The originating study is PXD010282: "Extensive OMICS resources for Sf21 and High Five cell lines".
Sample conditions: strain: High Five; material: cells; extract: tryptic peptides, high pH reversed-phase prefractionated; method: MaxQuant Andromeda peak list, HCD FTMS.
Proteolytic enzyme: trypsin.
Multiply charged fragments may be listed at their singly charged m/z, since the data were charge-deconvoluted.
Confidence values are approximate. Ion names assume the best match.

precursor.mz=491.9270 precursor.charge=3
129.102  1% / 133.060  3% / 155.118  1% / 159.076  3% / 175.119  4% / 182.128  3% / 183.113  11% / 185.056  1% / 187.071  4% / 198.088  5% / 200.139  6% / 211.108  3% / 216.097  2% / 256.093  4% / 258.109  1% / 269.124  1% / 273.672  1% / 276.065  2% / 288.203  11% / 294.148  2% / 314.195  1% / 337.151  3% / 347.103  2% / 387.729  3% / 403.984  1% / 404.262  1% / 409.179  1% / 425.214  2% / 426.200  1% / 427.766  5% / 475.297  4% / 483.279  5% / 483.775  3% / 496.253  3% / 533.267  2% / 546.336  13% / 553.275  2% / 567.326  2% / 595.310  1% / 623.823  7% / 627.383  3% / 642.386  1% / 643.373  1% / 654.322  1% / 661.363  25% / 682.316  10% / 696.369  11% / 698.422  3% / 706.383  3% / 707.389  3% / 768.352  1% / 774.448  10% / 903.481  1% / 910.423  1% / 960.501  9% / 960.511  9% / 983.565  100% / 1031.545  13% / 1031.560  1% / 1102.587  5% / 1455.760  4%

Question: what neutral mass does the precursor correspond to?
Subtract 1.00728 from the m/z and multiply the result by 3: 1472.759 Da.

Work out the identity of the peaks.
404.26 [y(3) +TRK], 475.30 [y(4) +A], 546.34 [y(5) +A], 273.67 [y(5)^2+], 661.36 [y(6) +D], 774.45 [y(7) +L], 387.73 [y(7)^2+], 903.48 [y(8) +E], 960.51 [y(9) +G], 1031.55 [y(10) +A], 1102.59 [y(11) +A], 595.31 [y(12)^2+ +S], 623.82 [y(13)^2+ +G], 129.10 [y(1)-18], 211.11 [b(2)-17], 425.21 [b(5)-18], 426.20 [b(5)-17], 496.25 [b(6)-18], 553.28 [b(7)-18], 682.32 [b(8)-18], 910.42 [b(10)-18], 200.14 [a(2)], 198.09 [GSA-18 internal], 216.10 [GSA internal], 258.11 [AGE internal]

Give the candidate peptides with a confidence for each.
QVGSAAGELDAATRK (99%)

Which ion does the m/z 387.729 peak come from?
Peak at m/z 387.729, assigned y(7)^2+: the last 7 residues (LDAATRK), charge 2+.

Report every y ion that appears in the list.
y3, y4, y5, y6, y7, y8, y9, y10, y11, y12 and y13.

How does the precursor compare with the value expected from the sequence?
The m/z should be 491.9267 in theory, so the error is +0.6 ppm.